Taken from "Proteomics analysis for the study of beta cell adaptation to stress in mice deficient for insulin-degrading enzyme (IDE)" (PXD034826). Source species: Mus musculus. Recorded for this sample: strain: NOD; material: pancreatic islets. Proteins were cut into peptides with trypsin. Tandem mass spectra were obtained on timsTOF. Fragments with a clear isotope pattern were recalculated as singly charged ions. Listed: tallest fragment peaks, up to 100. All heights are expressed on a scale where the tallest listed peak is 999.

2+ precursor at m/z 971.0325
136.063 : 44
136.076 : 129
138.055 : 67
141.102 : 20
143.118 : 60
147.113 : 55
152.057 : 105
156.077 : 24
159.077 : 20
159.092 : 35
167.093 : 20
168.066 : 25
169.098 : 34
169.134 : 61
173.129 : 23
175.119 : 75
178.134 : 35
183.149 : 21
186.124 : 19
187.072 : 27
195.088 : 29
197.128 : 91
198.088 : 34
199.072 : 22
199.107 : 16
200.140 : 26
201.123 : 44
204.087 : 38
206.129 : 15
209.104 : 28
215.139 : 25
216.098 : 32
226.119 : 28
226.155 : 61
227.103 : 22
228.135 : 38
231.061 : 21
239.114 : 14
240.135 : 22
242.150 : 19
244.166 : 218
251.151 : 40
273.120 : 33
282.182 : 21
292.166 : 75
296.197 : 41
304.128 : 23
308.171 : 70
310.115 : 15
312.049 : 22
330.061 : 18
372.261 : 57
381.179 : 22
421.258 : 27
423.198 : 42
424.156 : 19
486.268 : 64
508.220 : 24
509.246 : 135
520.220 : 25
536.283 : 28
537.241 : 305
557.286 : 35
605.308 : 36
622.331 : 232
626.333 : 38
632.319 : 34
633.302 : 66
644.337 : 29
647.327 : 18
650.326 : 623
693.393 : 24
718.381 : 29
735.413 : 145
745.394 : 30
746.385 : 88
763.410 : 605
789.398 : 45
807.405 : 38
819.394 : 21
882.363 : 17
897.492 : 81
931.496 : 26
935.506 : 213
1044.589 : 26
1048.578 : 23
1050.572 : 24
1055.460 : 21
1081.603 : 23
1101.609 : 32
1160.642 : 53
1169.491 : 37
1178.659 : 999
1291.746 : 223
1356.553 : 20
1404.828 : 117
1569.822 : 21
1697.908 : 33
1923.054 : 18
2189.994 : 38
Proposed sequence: LNDGHLIPALGFGTYKPK (confidence 0.99)
Molecular formula: C91H141N23O24; Precursor mass error: -0.8 ppm; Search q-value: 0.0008; Neutral mass: 1940.050 Da; Residues the ladder does not order: L1-N2, D3-H5, G13-Y15
Labelled peaks:
- 1178.659: y11
- 650.326: b6
- 763.410: b7
- 537.241: b5
- 622.331: a6
- 1291.746: y12
- 244.166: y2
- 735.413: a7
- 509.246: a5
- 136.076: immonium Y
- 1404.828: y13
- 746.385: b7-NH3
- 897.492: y8
- 292.166: YK internal
- 308.171: GHL internal
- 633.302: b6-NH3
- 486.268: PALGF internal
- 226.155: y2-H2O
- 372.261: y3
- 147.113: y1
- 1160.642: y11-H2O
- 423.198: DGHL internal
- 251.151: HL internal
- 228.135: b2
- 632.319: b6-H2O
- 169.098: PA internal
- 1697.908: b16
- 1101.609: b11
- 745.394: b7-H2O
- 195.088: GH internal
- 421.258: GHLI internal
- 200.140: a2
- 1044.589: b10
- 931.496: b9
- 520.220: b5-NH3
- 693.393: y6
- 1081.603: y10
- 282.182: IPA internal
- 1569.822: b15
- 141.102: PA-CO internal
- 159.077: GT internal
- 167.093: GH-CO internal
- 424.156: NDGH internal
- 242.150: ALG internal
- 310.115: DGH internal